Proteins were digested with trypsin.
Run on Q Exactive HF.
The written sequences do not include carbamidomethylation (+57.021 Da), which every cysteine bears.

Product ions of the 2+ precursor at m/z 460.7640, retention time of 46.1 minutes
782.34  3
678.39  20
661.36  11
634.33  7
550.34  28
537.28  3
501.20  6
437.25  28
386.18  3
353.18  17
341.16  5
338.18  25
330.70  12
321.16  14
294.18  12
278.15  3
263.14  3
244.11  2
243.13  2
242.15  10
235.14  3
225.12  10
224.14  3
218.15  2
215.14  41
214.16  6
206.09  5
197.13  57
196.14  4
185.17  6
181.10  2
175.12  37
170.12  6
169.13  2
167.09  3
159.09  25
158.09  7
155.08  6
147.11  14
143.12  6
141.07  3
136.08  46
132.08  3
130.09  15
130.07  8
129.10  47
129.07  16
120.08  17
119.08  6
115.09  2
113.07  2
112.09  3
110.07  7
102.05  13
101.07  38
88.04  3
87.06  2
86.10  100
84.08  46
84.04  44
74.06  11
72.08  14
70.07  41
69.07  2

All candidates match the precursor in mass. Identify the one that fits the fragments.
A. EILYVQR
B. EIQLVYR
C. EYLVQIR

It's B: EIQLVYR. Ion types: b and y; matched: 3 for A, 6 for B and 1 for C.

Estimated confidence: fairly confident, 95%
What each peak is:
mz,ion
175.12,y1
338.18,y2
437.25,y3
550.34,y4
678.39,y5
243.13,b2
158.09,y1-NH3
321.16,y2-NH3
661.36,y5-NH3
225.12,b2-H2O
353.18,b3-H2O
102.05,a1
215.14,a2
214.16,internal-IQ-CO
235.14,internal-VY-CO
242.15,internal-IQ
263.14,internal-VY
72.08,Imm-V
84.04,Imm-E-H2O
86.10,Imm-L/I
101.07,Imm-Q
112.09,Imm-R-NH3
136.08,Imm-Y